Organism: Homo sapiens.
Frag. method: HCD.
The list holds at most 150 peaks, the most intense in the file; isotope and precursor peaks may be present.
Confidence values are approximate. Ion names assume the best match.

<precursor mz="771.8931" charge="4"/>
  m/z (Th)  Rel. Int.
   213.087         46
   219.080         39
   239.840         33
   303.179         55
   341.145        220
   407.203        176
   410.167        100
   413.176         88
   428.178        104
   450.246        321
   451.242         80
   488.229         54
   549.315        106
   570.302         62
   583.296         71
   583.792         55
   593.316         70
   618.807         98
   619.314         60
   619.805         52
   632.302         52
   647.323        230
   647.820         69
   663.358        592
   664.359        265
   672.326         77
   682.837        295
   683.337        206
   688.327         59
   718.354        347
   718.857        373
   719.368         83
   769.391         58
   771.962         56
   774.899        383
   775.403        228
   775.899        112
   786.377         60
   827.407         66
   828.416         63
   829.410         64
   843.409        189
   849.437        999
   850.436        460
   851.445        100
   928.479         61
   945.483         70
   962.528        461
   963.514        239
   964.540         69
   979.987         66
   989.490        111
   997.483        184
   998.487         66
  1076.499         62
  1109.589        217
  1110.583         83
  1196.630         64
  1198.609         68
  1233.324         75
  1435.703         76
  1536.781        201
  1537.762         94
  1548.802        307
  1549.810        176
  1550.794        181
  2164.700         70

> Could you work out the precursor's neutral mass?
3083.543 Da, calculated as (m/z − 1.00728) × 4.

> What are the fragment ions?
ion	m/z
internal PD	213.087
y2+	303.179
internal PDQ	341.145
b3+	407.203
internal PDQS	428.178
y3+	450.246
y4+	549.315
b13++	583.296
b13++ isotope	583.792
b14++	618.807
b14++ isotope	619.314
b15++	647.323
b15++ isotope	647.820
y5+	663.358
y5+ isotope	664.359
b16++	682.837
b16++ isotope	683.337
internal PDQSFL	688.327
b17++	718.354
b17++ isotope	718.857
b18++	774.899
b18++ isotope	775.403
b18++ 2nd isotope	775.899
b8+	786.377
b9+	843.409
y6+	849.437
y6+ isotope	850.436
y6+ 2nd isotope	851.445
y28+++	945.483
y7+	962.528
b22-NH3++	979.987
b11+	997.483
b11+ isotope	998.487
y8+	1109.589
y8+ isotope	1110.583
y9+	1196.630
b17+	1435.703
y12+	1536.781
b18+	1548.802
b18+ isotope	1549.810

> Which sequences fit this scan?
SYRPGPGAGPGPAAGAALPDQSFLWNVFQR
Assignment confidence: 99%
Close rivals: none in contention

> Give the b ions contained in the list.
b3, b8, b9, b11, b13, b14, b15, b16, b17 and b18.

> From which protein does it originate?
Programmed cell death protein 6 (PDCD6, O75340), residues 5 to 34.